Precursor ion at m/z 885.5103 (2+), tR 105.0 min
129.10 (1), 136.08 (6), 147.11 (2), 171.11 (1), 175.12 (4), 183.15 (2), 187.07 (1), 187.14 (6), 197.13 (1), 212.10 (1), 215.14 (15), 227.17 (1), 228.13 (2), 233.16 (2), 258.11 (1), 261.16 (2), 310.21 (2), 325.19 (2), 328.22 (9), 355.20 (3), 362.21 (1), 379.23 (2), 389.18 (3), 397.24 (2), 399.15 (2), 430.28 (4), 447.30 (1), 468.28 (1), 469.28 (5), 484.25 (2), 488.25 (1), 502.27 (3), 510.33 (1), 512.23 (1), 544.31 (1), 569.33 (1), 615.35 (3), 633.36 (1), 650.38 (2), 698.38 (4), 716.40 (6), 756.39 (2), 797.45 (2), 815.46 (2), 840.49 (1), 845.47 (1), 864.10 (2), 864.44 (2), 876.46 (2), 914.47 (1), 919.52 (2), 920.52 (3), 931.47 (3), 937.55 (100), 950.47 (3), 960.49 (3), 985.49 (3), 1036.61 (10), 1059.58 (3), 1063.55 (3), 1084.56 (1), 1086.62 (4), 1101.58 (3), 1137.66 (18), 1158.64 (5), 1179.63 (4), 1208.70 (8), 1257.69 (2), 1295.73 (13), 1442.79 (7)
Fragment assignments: [(937.55, "y9"), (1137.66, "y11"), (215.14, "b2"), (1295.73, "y13"), (1036.61, "y10"), (328.22, "b3"), (1208.70, "y12"), (1442.79, "y14"), (716.40, "b7-18"), (187.14, "a2"), (469.28, "y9^2"), (175.12, "y1"), (430.28, "y4"), (920.52, "y9-17"), (615.35, "b6-18"), (379.23, "int PPAI"), (261.16, "int LF"), (233.16, "int LF-28"), (310.21, "b3-18"), (840.49, "y8"), (544.31, "b5-18"), (227.17, "int LL"), (569.33, "y11^2"), (197.13, "b2-18"), (633.36, "b6")]
Possible identities:
  TLLFSATVPPAIEALAR: 0.99
Elemental formula: C82H136N20O23 | Monoisotopic mass: 1769.0087 Da | Error: -1.5 ppm | Share of listed intensity explained: 70% | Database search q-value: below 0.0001 | Species: Paracoccus denitrificans | Order not shown by the fragments: T1-L2, P10-E13, A14-A16

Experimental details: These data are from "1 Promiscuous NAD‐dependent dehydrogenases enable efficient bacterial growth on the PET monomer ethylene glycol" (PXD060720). The sample analysed here came from Paracoccus denitrificans SD1. The proteins underwent trypsin digestion. Spectra from Orbitrap Exploris 480, fragmentation method HCD.